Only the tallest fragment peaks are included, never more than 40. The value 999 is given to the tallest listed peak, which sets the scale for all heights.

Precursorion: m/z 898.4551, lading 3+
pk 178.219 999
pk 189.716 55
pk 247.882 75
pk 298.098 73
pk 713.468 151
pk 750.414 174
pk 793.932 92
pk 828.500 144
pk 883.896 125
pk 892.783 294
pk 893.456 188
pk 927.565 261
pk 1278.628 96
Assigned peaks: y6 (713.468), y7 +D (828.500), y8 +V (927.565), y13^2 (750.414), y14^2 +S (793.932), b2 +HC[Carbamidomethyl] (298.098), b14^2 (883.896), p-17^3 (892.783)
Shortlist:
  HC[Carbamidomethyl]EHTK[GG]SLSPFNDVVDKTPVIR (confidence 0.90)
Modified residues: carbamidomethylation on C2 and a diglycine remnant of ubiquitin on K6 | Formula: C116H185N35O37S | Calculated mass: 2692.3391 Da | Precursor mass error: +1.6 ppm | Share of listed intensity explained: 48% | Backbone bonds with an ion: 6 of 21 | Stretches of unproven order: H1-C2, E3-L8, P10-V14, K17-R22

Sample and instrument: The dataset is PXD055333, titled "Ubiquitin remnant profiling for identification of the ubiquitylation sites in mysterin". The sample derives from Homo sapiens. Sample conditions: strain: HEK293T; material: cells; genotype: mysterin RING finger and RZ finger mutant (H4014N/H4509A) overexpression; extract: K-ε-GG ubiquitin remnant peptide enrichment. Proteins were proteolysed with trypsin. Spectra from Orbitrap Fusion Lumos, fragmentation method HCD.